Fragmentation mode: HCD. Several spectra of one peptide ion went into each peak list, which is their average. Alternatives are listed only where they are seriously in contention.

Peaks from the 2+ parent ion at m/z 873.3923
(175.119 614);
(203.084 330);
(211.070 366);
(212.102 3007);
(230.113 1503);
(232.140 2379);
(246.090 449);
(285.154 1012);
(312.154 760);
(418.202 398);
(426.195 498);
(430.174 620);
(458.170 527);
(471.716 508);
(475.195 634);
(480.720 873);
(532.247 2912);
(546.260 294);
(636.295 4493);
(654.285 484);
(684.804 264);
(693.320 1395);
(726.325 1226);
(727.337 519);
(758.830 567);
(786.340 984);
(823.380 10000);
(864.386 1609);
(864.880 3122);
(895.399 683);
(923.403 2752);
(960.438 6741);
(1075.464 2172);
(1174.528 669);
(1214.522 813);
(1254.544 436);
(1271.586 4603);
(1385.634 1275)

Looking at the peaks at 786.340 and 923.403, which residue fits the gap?
A gap of 137.063 fits histidine (H), residue mass 137.059.

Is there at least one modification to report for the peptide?
Yes, the peptide is modified: carbamidomethylation on H11.

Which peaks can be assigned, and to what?
y1 at 175.119, y2 at 232.140, y4 at 418.202, y6 at 532.247, y7 at 726.325, y8 at 823.380, y9 at 960.438, y9++ at 480.720, y10 at 1075.464, y11 at 1174.528, y14++ at 758.830, b3 at 230.113, b5 at 475.195, b8 at 786.340, b9 at 923.403, b11 at 1214.522, y9-H2O++ at 471.716, b3-H2O at 212.102, b5-NH3 at 458.170, b7-NH3 at 654.285, b12-NH3 at 1254.544, a9 at 895.399, precursor-H2O++ at 864.386, precursor-NH3++ at 864.880, internal AM at 203.084, internal MN at 246.090, internal PVD at 312.154, internal NPVD at 426.195, internal PVDHP at 546.260, y7 isotope at 727.337

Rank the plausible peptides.
GTAMNPVDHPH[Carbamidomethyl]GGGEGR [highly likely]

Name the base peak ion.
The signal at m/z 823.380 is annotated y8: the last 8 residues (PHGGGEGR), charge 1+.

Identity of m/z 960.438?
What appears at m/z 960.438 is y9, namely the last 9 residues (HPHGGGEGR), charge 1+.

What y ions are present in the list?
y1, y2, y4, y6, y7, y8, y9, y10, y11 and y14.